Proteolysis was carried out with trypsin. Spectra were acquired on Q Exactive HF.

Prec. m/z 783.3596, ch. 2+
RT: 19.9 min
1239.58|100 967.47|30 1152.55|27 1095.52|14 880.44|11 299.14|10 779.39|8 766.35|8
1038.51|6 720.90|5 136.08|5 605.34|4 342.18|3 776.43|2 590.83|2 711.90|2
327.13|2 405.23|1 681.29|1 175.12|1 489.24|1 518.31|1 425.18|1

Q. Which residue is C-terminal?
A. R = arginine.

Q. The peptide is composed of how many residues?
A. Residues: 14.

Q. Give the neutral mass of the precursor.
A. Neutral mass: 1564.705 Da; formula: (m/z − 1.00728) × 2.

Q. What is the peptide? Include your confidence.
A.
- YYSGGASTC(+71.04)SIVMR [fairly confident]

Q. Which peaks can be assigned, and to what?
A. 136.08 = imm. Y, 175.12 = y1, 299.14 = a2, 327.13 = b2, 405.23 = y3, 518.31 = y4, 605.34 = y5, 779.39 = y6, 880.44 = y7, 967.47 = y8, 1038.51 = y9, 1095.52 = y10, 1152.55 = y11, 1239.58 = y12

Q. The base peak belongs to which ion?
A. m/z 1239.58 is assigned as y12, that is, the last 12 residues (SGGASTCSIVMR), charge 1+.

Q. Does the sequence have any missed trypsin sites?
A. Missed sites: 0.

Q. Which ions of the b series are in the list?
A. b2.